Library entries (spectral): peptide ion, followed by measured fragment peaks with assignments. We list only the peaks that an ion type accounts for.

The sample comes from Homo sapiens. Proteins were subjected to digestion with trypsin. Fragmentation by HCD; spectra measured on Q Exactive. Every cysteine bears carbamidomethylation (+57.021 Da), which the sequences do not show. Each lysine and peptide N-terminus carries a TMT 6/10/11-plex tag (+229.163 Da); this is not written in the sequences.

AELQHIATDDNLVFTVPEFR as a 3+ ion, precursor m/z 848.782
101.072/11 "immonium Q"
102.056/16 "immonium E"
110.072/100 "immonium H"
120.081/64 "immonium F"
175.120/15 "y1"
199.109/8 "int PE-CO"
227.103/9 "int PE"
230.171/79 "whole tag"
243.135/7 "int EL"
322.188/17 "y2"
404.730/32 "b5++"
430.250/7 "b2"
461.276/10 "b6++"
496.790/7 "b7++"
531.260/9 "y4-NH3"
543.339/13 "b3"
548.285/12 "y4"
662.339/12 "b10++"
671.395/68 "b4"
719.364/15 "b11++"
748.399/13 "y6"
808.458/18 "b5"
895.469/22 "y7"
921.521/7 "b6"
994.536/17 "y8"
1107.611/10 "y9"
Reliability: confident, 99%

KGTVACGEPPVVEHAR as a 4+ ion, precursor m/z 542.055
102.056/24 "immonium E"
110.072/29 "immonium H"
133.043/6 "immonium C(cam)"
169.134/11 "int PV-CO"
175.119/28 "y1"
187.072/8 "int GE"
197.129/13 "int PV"
218.060/4 "int CG"
230.171/60 "whole tag"
294.182/4 "int PPV"
366.182/5 "y3-NH3"
373.253/22 "b3++"
383.217/21 "y3"
404.228/22 "y7++"
422.788/35 "b4++"
452.754/31 "y8++"
458.304/51 "b5++"
512.257/24 "y4"
538.321/49 "b6++"
566.831/60 "b7++"
611.324/49 "y5"
622.340/5 "b8-H2O++"
631.353/100 "b8++"
679.874/6 "b9++"
710.398/30 "y6"
807.449/75 "y7"
904.498/31 "y8"
915.609/5 "b5"
Reliability: confident, 99%

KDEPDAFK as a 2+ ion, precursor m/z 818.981
230.171/100 "whole tag"
376.277/28 "y1"
523.345/2 "y2"
587.436/4 "b1"
594.379/15 "y3"
702.457/12 "b2"
788.435/2 "y5-H2O"
806.471/10 "y5"
831.489/5 "b3"
935.499/6 "y6"
1043.569/14 "b5"
Reliability: confident, 99%

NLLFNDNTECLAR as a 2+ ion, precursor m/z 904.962
120.081/7 "immonium F"
133.043/6 "immonium C(cam)"
158.093/9 "y1-NH3"
175.119/46 "y1"
229.130/6 "y2-NH3"
230.171/100 "whole tag"
246.157/9 "y2"
316.219/19 "a1"
344.214/96 "b1"
359.242/6 "y3"
429.303/36 "a2"
457.298/77 "b2"
502.247/7 "y4-NH3"
519.272/26 "y4"
542.388/9 "a3"
570.382/63 "b3"
689.454/6 "a4"
717.451/20 "b4"
749.361/7 "y6"
831.492/15 "b5"
846.382/9 "y7-NH3"
863.405/74 "y7"
895.955/8 "precursor-H2O++"
896.451/31 "precursor-NH3++"
946.519/31 "b6"
978.432/10 "y8"
1060.570/10 "b7"
1075.444/6 "y9-NH3"
1092.473/21 "y9"
1239.545/48 "y10"
1290.647/12 "b9"
1352.627/36 "y11"
1465.713/18 "y12"
Reliability: confident, 99%

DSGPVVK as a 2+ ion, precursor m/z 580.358
230.170/100 "whole tag"
345.197/29 "b1"
376.275/46 "y1"
404.235/10 "a2"
432.228/17 "b2"
475.343/20 "y2"
489.250/17 "b3"
571.353/5 "precursor-H2O++"
586.301/5 "b4"
657.378/23 "a5"
671.469/15 "y4"
685.371/26 "b5"
728.488/14 "y5"
756.445/10 "a6"
784.440/23 "b6"
815.523/23 "y6"
Reliability: confident, 99%

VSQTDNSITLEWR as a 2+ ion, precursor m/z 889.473
158.093/5 "y1-NH3"
159.092/17 "immonium W"
175.119/17 "y1"
230.171/100 "whole tag"
301.243/16 "a1"
329.239/20 "b1"
344.173/5 "y2-NH3"
361.199/29 "y2"
416.274/4 "b2"
544.330/7 "b3"
704.375/5 "y5"
760.406/15 "b5"
880.468/7 "precursor-H2O++"
880.961/10 "precursor-NH3++"
961.483/13 "b7"
1018.534/17 "y8"
1133.556/4 "y9"
1234.596/5 "y10"
1417.747/6 "b11"
1449.700/16 "y12"
1603.806/5 "b12"
Reliability: confident, 99%